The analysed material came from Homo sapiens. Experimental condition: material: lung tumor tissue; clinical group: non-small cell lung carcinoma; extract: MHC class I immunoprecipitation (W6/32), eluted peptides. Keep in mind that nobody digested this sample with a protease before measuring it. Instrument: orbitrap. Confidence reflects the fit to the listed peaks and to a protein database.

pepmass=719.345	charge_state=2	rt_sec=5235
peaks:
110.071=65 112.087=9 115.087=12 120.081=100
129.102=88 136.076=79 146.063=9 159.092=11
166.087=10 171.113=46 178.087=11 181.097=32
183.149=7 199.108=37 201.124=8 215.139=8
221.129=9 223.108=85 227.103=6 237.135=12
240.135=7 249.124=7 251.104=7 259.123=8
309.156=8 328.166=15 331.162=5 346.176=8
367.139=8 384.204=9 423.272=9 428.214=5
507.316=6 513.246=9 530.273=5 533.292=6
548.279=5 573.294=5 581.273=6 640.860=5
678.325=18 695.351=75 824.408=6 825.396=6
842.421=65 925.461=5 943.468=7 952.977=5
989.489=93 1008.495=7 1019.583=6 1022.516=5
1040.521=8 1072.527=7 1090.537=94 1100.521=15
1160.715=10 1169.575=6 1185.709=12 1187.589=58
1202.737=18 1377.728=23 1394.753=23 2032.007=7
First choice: SYPTFFPRFEF
Estimated confidence: almost certain, 99%
Modifications: none | Molecular formula: C73H92N14O17 | Monoisotopic mass: 1436.6765 Da | Explained intensity: 65% | Bonds covered: 6 of 10 | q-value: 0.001 | Protein: Helicase-like transcription factor (HLTF, Q14527) | Observed mass: 1436.675 Da
Fragment matches: 120.081: imm(F), 1090.537: y8+, 989.489: y7+, 223.108: a2+, 136.076: imm(Y), 695.351: y5+, 842.421: y6+, 1187.589: y9+, 171.113: internal PT-CO, 199.108: internal PT, 181.097: internal PT-H2O, 678.325: y5-NH3+, 328.166: internal PTF-H2O, 166.087: y1+, 112.087: imm(R-NH3), 221.129: internal TF-CO, 346.176: internal PTF, 249.124: internal TF, 1072.527: y8-H2O+, 251.104: b2+, 825.396: y6-NH3+, 824.408: y6-H2O+, 1169.575: y9-H2O+, 581.273: y4-NH3+, 530.273: internal PRFE